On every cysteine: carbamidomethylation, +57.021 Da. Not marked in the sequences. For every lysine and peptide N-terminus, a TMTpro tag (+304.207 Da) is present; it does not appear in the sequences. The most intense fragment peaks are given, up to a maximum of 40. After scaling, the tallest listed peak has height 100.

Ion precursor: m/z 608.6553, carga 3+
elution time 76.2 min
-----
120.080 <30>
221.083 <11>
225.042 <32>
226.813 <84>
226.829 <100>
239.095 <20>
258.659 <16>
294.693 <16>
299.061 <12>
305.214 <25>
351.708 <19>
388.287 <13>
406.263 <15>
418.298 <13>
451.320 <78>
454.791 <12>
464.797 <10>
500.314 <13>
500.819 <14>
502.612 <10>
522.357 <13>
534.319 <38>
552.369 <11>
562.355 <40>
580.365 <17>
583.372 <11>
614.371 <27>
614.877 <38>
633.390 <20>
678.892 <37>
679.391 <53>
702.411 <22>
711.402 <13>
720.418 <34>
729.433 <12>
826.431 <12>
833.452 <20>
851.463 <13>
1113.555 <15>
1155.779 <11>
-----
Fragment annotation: 451.320 [y1 +K], 580.365 [y2 +T(fo)], 711.402 [y3 +M], 826.431 [y4 +D], 406.263 [b1 +T], 534.319 [b2 +Q], 633.390 [b3 +V], 720.418 [b4 +S], 851.463 [b5 +M], 1113.555 [b7 +FD], 562.355 [y2-H2O], 702.411 [b4-H2O], 833.452 [b5-H2O], 120.080 [immonium F], 305.214 [intact tag]
Rank 1: TQVSMFDMT(fo)K
Conf.: 90%
Mass error: -0.7 ppm
Protein: DM2 domain-containing protein (Bd1337, Q6MNC2)
Species: Bdellovibrio bacteriovorus
Residues whose order the peaks leave open: none

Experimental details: Proteolysis: trypsin. MS used: Orbitrap Fusion Lumos.